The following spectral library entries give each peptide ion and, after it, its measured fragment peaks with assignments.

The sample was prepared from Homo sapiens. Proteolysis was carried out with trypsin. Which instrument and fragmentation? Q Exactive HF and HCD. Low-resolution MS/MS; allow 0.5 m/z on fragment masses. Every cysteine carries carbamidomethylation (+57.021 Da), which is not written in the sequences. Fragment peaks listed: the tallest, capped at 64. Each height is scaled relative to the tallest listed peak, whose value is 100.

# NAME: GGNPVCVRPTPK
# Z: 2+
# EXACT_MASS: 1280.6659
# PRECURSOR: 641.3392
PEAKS
129.11;7% [y1-H2O]
147.22;7% [y1]
169.14;38%
172.18;4%
184.11;5%
197.17;14%
209.28;4%
226.19;7% [y2-H2O]
229.12;23% [b3]
244.17;37% [y2]
245.24;5%
298.18;4% [a4]
309.13;6% [b4-NH3]
326.16;9% [b4]
327.23;5%
355.21;4%
357.17;6%
380.13;10%
398.21;7%
408.18;11% [b5-NH3]
416.19;13%
424.25;6% [y4-H2O]
429.17;6%
442.33;5% [y4]
454.01;5%
478.90;9% [y8²⁺]
513.25;7%
518.51;19% [y9-H2O²⁺]
527.21;63% [y9²⁺]
527.93;17%
569.27;4%
570.30;5%
575.61;6%
576.38;5%
577.31;10%
584.34;5% [y10²⁺]
598.38;17% [y5]
609.10;8%
612.36;9%
613.19;5%
623.38;4%
624.13;4%
632.79;10%
697.47;20% [y6]
729.35;10%
766.52;5%
782.42;6%
810.41;11%
813.46;7%
839.52;8% [y7-H2O]
840.45;15% [b8]
857.44;100% [y7]
858.45;21% [y7+i]
925.51;7%
939.55;5% [y8-NH3]
956.49;42% [y8]
957.50;12% [y8+i]
994.40;4%
1010.56;10% [a10]
1020.41;5% [b10-H2O]
1036.53;6% [y9-NH3]
1038.50;10% [b10]
1053.58;59% [y9]
1054.63;19% [y9+i]
How sure: 0.99